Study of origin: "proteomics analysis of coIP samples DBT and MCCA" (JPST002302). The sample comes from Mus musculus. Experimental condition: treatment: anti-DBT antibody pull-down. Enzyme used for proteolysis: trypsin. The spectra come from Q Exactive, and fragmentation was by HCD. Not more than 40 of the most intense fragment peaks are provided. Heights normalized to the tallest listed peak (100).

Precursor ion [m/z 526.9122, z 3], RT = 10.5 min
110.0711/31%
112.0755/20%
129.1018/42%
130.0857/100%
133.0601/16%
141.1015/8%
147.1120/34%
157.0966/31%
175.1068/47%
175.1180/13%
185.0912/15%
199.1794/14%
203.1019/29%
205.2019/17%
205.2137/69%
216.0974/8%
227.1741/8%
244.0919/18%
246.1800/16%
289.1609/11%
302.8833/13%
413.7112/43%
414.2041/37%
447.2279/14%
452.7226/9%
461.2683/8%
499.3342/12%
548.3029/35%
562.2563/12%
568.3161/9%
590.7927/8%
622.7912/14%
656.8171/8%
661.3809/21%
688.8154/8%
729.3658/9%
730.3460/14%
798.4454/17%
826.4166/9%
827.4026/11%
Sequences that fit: {"TTDQM[+15.9949]GMHISSQVK": "55%", "TTDQMGM[+15.9949]HISSQVK": "45%"}
The peaks do not settle the modification site.
Observed mass: 1577.715 Da
Fragment annotation, assuming the first: 110.0711 imm. H, 129.1018 y1-H2O, 130.0857 y1-NH3, 147.1120 y1, 175.1068 a2, 185.0912 b2-H2O, 203.1019 b2, 216.0974 int(SQ), 244.0919 int(DQ), 246.1800 y2, 461.2683 y4, 548.3029 y5, 622.7912 y11-NH3++, 656.8171 y12-CH4SO++, 661.3809 y6, 688.8154 y12++, 798.4454 y7